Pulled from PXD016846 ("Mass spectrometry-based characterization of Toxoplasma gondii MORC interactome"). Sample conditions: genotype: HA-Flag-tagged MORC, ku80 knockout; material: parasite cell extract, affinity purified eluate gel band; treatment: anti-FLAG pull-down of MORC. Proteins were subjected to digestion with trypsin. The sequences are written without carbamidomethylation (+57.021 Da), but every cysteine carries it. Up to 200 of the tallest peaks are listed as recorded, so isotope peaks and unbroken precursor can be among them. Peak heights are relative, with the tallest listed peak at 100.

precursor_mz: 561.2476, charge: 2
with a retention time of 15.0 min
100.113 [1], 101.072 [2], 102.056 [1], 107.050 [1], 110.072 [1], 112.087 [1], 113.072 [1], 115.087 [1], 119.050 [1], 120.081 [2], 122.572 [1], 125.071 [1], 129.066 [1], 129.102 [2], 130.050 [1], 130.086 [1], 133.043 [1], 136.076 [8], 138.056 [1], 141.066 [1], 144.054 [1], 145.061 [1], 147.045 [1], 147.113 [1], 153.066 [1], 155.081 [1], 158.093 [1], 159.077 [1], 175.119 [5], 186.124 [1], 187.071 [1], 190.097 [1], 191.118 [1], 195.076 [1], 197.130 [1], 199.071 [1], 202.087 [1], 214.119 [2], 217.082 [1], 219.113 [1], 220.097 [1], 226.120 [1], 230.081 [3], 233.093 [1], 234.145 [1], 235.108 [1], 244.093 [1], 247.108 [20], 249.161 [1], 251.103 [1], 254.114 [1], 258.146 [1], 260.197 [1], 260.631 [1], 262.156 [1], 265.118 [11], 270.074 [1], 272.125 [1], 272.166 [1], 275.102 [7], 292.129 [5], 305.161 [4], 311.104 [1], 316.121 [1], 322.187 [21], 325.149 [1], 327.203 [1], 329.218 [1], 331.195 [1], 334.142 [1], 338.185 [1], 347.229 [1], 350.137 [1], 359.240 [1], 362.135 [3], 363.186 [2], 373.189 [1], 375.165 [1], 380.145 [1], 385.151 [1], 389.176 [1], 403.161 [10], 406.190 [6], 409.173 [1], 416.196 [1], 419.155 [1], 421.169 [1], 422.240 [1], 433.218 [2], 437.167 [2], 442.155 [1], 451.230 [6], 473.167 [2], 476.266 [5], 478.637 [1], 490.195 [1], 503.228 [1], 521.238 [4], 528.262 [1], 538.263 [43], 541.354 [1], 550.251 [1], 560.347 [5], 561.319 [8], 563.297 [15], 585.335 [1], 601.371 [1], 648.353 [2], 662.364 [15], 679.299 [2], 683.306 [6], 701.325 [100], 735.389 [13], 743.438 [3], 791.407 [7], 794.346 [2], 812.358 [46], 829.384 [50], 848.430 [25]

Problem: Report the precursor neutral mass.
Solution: 1120.481 Da, found by subtracting 1.00728 from the m/z and multiplying the difference by 2.

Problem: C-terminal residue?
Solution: Arginine, written R.

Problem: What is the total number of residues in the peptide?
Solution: The peptide is 8 residues long.

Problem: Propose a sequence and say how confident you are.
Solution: EYQYSEFR
Match confidence: 99%

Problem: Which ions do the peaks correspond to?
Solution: 101.072 (imm. Q) | 102.056 (a1) | 112.087 (imm. R-NH3) | 120.081 (imm. F) | 136.076 (imm. Y) | 158.093 (y1-NH3) | 175.119 (y1) | 199.071 (int(SE-H2O)) | 217.082 (int(SE)) | 233.093 (int(YS-H2O)) | 251.103 (int(YS)) | 260.631 (y4-H2O 2+) | 265.118 (a2) | 275.102 (b2-H2O) | 292.129 (int(YQ)) | 305.161 (y2-NH3) | 322.187 (y2) | 362.135 (int(YSE-H2O)) | 380.145 (int(YSE)) | 403.161 (b3-H2O) | 406.190 (y6-H2O 2+) | 421.169 (b3) | 433.218 (y3-H2O) | 451.230 (y3) | 521.238 (y4-NH3) | 538.263 (y4) | 701.325 (y5) | 812.358 (y6-NH3) | 829.384 (y6)
Apparently also in the isolation window: SGEGEVSGLMR/2 at m/z 561.27, with 145.061 (b2) | 476.266 (y4) | 563.297 (y5) | 662.364 (y6) | 791.407 (y7) | 848.430 (y8)